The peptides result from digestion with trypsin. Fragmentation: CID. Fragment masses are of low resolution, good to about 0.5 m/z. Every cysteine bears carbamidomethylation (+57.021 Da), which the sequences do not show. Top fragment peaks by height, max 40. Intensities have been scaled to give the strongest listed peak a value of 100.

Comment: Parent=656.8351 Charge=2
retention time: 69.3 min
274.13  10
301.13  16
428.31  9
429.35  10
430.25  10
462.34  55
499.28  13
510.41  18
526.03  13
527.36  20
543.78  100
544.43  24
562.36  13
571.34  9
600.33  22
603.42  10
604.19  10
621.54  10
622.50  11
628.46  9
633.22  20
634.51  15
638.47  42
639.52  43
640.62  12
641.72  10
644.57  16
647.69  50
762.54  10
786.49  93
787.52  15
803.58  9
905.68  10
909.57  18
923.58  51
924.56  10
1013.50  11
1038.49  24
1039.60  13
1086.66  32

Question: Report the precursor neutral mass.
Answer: Computed: 1311.656 Da. Method: (m/z − 1.00728) × 2.

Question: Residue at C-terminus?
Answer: Arginine, i.e. R.

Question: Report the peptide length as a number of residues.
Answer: Residue count: 10.

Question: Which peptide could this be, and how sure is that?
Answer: LLYHEFSTFR (0.95)

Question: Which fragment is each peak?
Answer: 462.34 is y7(2+) | 510.41 is y4 | 527.36 is b4 | 543.78 is y8(2+) | 600.33 is y9(2+) | 628.46 is a5 | 638.47 is b5-18 | 647.69 is precursor-18(2+) | 786.49 is y6 | 787.52 is y6 iso1 | 803.58 is b6 | 923.58 is y7 | 924.56 is y7 iso1 | 1086.66 is y8

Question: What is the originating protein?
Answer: Uncharacterized protein YabN (yabN, P37556), residues 228 to 237.

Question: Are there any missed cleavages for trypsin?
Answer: None present.

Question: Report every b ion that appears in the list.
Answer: b4 and b6.

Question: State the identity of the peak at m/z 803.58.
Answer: The peak at m/z 803.58 is assigned to b6, which represents the first 6 residues (LLYHEF), charge 1+.